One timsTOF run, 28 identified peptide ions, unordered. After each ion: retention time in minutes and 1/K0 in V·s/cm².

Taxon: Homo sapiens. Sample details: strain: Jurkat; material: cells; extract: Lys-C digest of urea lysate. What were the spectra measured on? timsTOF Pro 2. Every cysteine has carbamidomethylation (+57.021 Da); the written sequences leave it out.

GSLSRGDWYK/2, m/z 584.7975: 22.5 min, 1/K0 0.925
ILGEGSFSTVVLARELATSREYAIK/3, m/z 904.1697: 41.3 min, 1/K0 1.106
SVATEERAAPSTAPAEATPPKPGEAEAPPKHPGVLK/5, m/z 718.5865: 22.1 min, 1/K0 0.995
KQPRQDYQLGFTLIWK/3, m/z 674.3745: 37.7 min, 1/K0 0.858
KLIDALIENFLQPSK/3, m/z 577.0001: 47.6 min, 1/K0 0.825
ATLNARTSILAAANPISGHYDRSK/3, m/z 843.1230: 29.0 min, 1/K0 1.099
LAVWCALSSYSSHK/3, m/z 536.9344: 35.6 min, 1/K0 0.798
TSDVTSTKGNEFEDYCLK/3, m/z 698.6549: 27.2 min, 1/K0 0.884
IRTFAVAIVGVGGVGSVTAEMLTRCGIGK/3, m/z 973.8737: 44.3 min, 1/K0 1.259
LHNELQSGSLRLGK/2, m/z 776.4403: 23.4 min, 1/K0 1.043
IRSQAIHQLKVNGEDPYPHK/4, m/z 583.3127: 21.5 min, 1/K0 0.904
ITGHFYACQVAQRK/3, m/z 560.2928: 20.4 min, 1/K0 0.845
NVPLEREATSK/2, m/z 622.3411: 17.8 min, 1/K0 0.899
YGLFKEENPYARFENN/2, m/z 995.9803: 32.5 min, 1/K0 1.152
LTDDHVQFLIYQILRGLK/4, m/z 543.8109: 51.5 min, 1/K0 0.841
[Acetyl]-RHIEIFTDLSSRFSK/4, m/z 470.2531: 35.1 min, 1/K0 0.809
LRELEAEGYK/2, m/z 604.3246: 20.8 min, 1/K0 0.933
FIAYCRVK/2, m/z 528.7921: 21.4 min, 1/K0 0.897
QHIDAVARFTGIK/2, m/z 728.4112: 26.7 min, 1/K0 1.031
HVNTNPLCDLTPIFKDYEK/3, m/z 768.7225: 39.0 min, 1/K0 0.975
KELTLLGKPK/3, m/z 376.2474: 20.5 min, 1/K0 0.728
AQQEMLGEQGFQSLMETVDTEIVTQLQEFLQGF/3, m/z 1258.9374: 56.9 min, 1/K0 1.178
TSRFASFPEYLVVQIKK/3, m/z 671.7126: 36.9 min, 1/K0 0.922
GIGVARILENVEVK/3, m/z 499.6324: 36.3 min, 1/K0 0.766
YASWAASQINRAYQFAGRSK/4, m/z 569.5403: 32.5 min, 1/K0 0.858
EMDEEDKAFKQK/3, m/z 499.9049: 17.0 min, 1/K0 0.784
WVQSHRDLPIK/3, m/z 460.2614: 21.4 min, 1/K0 0.808
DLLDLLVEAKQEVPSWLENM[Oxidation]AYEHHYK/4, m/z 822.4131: 51.4 min, 1/K0 0.997